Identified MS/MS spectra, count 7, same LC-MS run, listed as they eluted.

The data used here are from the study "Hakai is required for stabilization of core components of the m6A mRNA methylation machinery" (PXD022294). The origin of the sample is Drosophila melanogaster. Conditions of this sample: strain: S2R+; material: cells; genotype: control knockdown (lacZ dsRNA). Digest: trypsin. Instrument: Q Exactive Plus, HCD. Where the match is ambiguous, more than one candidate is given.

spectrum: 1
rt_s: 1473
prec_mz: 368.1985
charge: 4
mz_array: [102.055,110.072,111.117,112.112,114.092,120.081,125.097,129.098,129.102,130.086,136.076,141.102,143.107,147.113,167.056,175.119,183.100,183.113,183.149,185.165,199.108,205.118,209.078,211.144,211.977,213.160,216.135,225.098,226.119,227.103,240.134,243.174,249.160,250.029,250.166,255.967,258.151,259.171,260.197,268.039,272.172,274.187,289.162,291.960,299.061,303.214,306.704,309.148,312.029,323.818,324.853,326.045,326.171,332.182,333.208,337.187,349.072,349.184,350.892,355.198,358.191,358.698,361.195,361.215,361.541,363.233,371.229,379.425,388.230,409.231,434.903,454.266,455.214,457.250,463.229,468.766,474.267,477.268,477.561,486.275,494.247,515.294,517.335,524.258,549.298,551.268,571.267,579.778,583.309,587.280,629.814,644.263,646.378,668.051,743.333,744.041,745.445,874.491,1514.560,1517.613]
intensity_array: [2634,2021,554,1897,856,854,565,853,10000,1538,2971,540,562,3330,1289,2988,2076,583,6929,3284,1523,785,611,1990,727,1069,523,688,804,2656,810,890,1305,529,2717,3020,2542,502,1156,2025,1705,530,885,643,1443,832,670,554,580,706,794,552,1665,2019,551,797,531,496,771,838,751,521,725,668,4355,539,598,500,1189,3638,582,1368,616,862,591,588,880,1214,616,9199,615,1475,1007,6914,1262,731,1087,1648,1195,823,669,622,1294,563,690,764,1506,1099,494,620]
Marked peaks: y1 (147.113), y2 (303.214), y4 (515.294), y4(2+) (258.151), y8(2+) (494.247), y9(2+) (551.268), y10(2+) (579.778), b2 (213.160), y1-18 (129.102), y1-17 (130.086), y10-17(2+) (571.267), a2 (185.165)
Candidate sequences:
#1 VLVGNKNDDPDRK | 90%
Mods: none; Formula: C61H104N20O22; Error: +1.0 ppm; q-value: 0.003
Likely co-fragmented peptide: KPEVEEKIK (3+), giving y2 (260.197), b3 (355.198), b4 (454.266), y4 (517.335), b5 (583.309), y5 (646.378), y6 (745.445), y7 (874.491)

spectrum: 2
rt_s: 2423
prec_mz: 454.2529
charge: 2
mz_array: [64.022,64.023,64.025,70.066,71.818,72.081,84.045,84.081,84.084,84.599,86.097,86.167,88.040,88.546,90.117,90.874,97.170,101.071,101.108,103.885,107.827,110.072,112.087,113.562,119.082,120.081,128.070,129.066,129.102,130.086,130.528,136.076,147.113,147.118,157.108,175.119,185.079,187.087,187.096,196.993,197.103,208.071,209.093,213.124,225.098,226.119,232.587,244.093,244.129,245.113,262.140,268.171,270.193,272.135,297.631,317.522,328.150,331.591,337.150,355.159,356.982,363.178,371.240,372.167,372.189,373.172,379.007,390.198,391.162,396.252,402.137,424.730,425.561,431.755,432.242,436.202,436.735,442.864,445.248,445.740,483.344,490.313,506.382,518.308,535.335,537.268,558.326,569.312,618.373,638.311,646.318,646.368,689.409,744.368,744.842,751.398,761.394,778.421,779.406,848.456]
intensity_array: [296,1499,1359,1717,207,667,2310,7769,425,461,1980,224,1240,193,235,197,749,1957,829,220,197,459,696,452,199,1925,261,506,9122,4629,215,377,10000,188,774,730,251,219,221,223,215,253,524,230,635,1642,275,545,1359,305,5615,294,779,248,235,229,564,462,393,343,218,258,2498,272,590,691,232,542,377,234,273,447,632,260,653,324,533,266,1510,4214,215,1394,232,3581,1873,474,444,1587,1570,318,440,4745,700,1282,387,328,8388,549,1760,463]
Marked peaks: y1 (147.113), y2 (262.140), y3 (390.198), y4 (537.268), y5 (638.311), y6 (751.398), b2 (270.193), b3 (371.240), b4 (518.308), b5 (646.368), b6 (761.394), y1-18 (129.102), y1-17 (130.086), y2-18 (244.129), y2-17 (245.113), y3-18 (372.189), y3-17 (373.172), b6-17 (744.368), a4 (490.313), a5 (618.373), parent-18(2+) (445.248), parent-17(2+) (445.740), internal-QD (244.093), internal-FQD (391.162), imm(Q-17) (84.045), imm(K-17) (84.081), imm(L/I) (86.097), imm(D) (88.040), imm(Q) (101.071), imm(K) (101.108), imm(R-17) (112.087), imm(F) (120.081)
Candidate sequences:
#1 RLTFQDK | 99%
Mods: none; Formula: C40H66N12O12; Error: -1.2 ppm; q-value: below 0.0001

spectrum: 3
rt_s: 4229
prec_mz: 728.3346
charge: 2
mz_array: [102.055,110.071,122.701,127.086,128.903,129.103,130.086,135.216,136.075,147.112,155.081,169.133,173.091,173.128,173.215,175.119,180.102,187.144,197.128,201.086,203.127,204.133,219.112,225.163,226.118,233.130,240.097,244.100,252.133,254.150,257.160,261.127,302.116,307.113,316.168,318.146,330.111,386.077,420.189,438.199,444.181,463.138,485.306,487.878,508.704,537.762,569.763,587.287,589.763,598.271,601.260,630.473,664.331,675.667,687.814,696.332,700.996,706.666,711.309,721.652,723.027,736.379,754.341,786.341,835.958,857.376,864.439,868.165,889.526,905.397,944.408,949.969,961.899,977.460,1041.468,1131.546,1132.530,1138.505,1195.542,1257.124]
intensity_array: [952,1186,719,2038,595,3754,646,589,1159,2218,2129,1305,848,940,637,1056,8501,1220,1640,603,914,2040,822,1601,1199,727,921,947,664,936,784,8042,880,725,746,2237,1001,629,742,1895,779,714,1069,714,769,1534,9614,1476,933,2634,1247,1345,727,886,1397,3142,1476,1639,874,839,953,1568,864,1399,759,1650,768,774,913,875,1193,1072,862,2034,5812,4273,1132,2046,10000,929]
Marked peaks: y1 (147.112), y2 (204.133), y4 (438.199), y5 (601.260), y7 (786.341), y8 (857.376), y9 (944.408), y10 (1041.468), y11 (1138.505), y11(2+) (569.763), y12 (1195.542), y12(2+) (598.271), b2 (261.127), b3 (318.146), y1-18 (129.103), y1-17 (130.086), y4-18 (420.189), y10-64 (977.460), y11-64(2+) (537.762), y12-17(2+) (589.763), b2-64 (197.128), b3-64 (254.150), a2 (233.130), parent-64(2+) (696.332), internal-GP-28 (127.086), internal-GP (155.081), internal-GPP (252.133), internal-M(+15.99)GP (302.116), imm(Y) (136.075)
Candidate sequences:
#1 LM(+15.99)GPPSANAYSM(+15.99)GK | 99%
Mods: oxidation on M2 and oxidation on M12; Formula: C61H98N16O21S2; Error: +0.9 ppm; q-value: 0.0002

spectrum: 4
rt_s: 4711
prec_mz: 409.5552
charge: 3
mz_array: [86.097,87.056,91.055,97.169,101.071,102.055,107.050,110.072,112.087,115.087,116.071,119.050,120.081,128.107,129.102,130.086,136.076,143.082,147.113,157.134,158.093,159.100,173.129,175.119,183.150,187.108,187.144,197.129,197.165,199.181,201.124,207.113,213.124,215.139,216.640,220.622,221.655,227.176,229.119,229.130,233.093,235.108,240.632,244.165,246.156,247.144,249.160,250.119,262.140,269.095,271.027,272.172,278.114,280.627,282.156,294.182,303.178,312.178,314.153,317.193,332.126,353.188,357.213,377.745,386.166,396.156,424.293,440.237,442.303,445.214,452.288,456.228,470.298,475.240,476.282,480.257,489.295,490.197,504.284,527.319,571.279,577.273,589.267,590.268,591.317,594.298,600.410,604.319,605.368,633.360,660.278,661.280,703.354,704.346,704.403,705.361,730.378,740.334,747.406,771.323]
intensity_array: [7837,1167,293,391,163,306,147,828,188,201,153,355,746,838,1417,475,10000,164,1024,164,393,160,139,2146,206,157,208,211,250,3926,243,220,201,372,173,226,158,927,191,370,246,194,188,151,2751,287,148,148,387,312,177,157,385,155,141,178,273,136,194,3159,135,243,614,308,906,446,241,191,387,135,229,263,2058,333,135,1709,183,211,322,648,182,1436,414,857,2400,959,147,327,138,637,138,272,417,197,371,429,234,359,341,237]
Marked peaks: y1 (175.119), y2 (246.156), y3 (317.193), y3(2+) (159.100), y4 (480.257), y4(2+) (240.632), y5 (594.298), b3 (357.213), b4 (470.298), b5 (633.360), b6 (747.406), y1-17 (158.093), y2-17 (229.130), y5-17 (577.273), y6-17 (740.334), b4-18 (452.288), b6-17 (730.378), a4 (442.303), a5 (605.368), internal-AA-28 (115.087), internal-AA (143.082), internal-VE-28 (201.124), internal-YA-28 (207.113), internal-VE (229.119), internal-YA (235.108), internal-YN-28 (250.119), internal-YN (278.114), imm(L/I) (86.097), imm(N) (87.056), imm(E) (102.055), imm(R-17) (112.087), imm(Y) (136.076)
Candidate sequences:
#1 KVEIYNYAAR | 99%
Mods: none; Formula: C56H87N15O16; Error: -1.4 ppm; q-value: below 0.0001

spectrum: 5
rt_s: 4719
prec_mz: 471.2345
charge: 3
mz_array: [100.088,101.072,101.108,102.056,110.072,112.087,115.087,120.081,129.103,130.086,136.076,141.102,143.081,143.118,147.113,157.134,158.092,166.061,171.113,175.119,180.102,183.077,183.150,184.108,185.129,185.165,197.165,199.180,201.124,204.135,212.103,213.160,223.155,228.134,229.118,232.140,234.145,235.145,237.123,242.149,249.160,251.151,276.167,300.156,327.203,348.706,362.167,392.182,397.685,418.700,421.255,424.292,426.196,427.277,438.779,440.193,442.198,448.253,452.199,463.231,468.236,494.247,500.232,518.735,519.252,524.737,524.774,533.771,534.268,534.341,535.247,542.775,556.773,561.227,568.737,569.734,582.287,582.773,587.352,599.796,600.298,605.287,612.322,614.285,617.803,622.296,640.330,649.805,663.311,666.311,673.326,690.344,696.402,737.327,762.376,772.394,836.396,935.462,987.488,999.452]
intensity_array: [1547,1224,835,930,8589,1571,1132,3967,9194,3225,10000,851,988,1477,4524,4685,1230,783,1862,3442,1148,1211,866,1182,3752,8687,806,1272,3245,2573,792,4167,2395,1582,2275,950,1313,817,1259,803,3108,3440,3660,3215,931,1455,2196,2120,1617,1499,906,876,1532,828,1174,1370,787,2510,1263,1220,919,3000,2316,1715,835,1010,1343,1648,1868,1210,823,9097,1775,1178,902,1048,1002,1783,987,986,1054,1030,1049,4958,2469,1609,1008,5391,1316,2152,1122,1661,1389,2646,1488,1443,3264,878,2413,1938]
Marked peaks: y1 (147.113), y2 (204.135), y5 (622.296), y6 (737.327), y7 (836.396), y7(2+) (418.700), y8 (999.452), y8(2+) (500.232), y9(2+) (556.773), y10(2+) (614.285), y11(2+) (649.805), b2 (185.129), b3 (300.156), y1-18 (129.103), y1-17 (130.086), y6-64 (673.326), y8-64 (935.462), y8-64(2+) (468.236), y9-64(2+) (524.774), y10-64(2+) (582.287), y10-18(2+) (605.287), y11-64(2+) (617.803), b7-18 (772.394), a2 (157.134), internal-DLY (392.182), imm(K) (101.108), imm(R-17) (112.087), imm(Y) (136.076)
Candidate sequences:
#1 IADLYVDM(+15.99)RDGK | 99%
Mods: oxidation on M8; Formula: C60H98N16O21S; Error: +0.3 ppm; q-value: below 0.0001

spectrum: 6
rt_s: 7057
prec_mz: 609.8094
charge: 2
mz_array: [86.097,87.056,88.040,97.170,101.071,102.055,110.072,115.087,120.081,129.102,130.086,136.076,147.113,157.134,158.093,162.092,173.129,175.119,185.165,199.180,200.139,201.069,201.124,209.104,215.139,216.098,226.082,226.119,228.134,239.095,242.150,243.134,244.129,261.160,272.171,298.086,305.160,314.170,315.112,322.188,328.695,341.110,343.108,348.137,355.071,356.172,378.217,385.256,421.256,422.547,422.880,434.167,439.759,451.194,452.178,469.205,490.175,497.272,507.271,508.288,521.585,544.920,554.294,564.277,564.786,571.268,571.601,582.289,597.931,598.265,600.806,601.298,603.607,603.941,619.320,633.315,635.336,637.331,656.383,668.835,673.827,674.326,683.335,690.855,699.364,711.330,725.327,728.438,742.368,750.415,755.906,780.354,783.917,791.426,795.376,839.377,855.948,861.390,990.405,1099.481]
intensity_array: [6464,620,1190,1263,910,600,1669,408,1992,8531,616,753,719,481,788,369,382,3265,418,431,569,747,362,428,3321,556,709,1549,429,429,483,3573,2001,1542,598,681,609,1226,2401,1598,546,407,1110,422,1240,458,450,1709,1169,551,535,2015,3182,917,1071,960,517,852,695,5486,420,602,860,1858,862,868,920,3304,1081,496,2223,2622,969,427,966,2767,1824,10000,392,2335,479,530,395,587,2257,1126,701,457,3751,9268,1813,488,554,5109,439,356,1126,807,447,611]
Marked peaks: y1 (175.119), y2 (322.188), y3 (421.256), y4 (508.288), y5 (637.331), y6 (750.415), y7(2+) (439.759), y8(2+) (497.272), y9(2+) (554.294), b2 (226.082), b3 (341.110), b4 (469.205), b5 (582.289), b6 (711.330), b6(2+) (356.172), y1-17 (158.093), y2-17 (305.160), y5-18 (619.320), b4-18 (451.194), b4-17 (452.178), b5-18 (564.277), b7-18 (780.354), a6 (683.335), parent-18(2+) (600.806), parent-17(2+) (601.298), internal-LE-28 (215.139), internal-LE (243.134), internal-DK (244.129), imm(L/I) (86.097), imm(N) (87.056), imm(D) (88.040), imm(Q) (101.071), imm(E) (102.055), imm(F) (120.081)
Candidate sequences:
#1 (-17.03)-QNDKLESVFR | 99%
Mods: cyclisation to pyroglutamate on the N-terminus; Formula: C53H83N15O18; Error: +0.2 ppm; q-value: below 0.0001

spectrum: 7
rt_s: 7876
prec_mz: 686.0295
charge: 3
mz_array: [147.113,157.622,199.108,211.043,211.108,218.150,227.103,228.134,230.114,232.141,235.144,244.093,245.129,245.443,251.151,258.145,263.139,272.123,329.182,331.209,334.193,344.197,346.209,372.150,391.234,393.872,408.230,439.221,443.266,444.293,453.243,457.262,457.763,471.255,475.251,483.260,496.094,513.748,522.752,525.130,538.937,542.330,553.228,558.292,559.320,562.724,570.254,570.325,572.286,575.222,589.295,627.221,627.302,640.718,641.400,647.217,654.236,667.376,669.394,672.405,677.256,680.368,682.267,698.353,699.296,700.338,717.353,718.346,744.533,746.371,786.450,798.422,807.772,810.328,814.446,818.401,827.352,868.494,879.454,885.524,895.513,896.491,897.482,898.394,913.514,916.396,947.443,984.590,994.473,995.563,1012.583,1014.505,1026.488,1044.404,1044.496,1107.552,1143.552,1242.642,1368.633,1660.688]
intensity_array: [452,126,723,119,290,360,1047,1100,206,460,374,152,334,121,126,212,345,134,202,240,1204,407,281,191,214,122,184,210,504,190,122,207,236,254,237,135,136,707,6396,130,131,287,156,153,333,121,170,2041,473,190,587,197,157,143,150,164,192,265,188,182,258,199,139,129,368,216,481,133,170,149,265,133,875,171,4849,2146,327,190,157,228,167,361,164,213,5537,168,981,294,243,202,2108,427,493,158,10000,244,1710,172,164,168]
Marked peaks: y1 (147.113), y2 (218.150), y3 (346.209), y4 (475.251), y5 (589.295), y6 (717.353), y7 (818.401), y8 (947.443), y9 (1044.496), y9(2+) (522.752), y10(2+) (572.286), y11 (1242.642), b4 (471.255), b5 (570.325), b6 (667.376), b6(2+) (334.193), b7 (814.446), b8 (913.514), b8(2+) (457.262), b9 (1012.583), y3-17 (329.182), y9-18 (1026.488), y9-18(2+) (513.748), b4-18 (453.243), b8-17 (896.491), b9-17 (995.563), a5 (542.330), a7 (786.450), a8 (885.524), a9 (984.590), internal-PE-28 (199.108), internal-PE (227.103), internal-NI (228.134), internal-TQ (230.114), internal-NE (244.093), internal-PF (245.129), internal-VPF (344.197), internal-QNE (372.150), internal-VPFV (443.266), internal-PETQN (570.254), internal-PETQNE (699.296), b8(2+) isotope (457.763)
Candidate sequences:
#1 KNIDVPFVVPETQNEQAK | 99%
Mods: none; Formula: C91H146N24O30; Error: +1.5 ppm; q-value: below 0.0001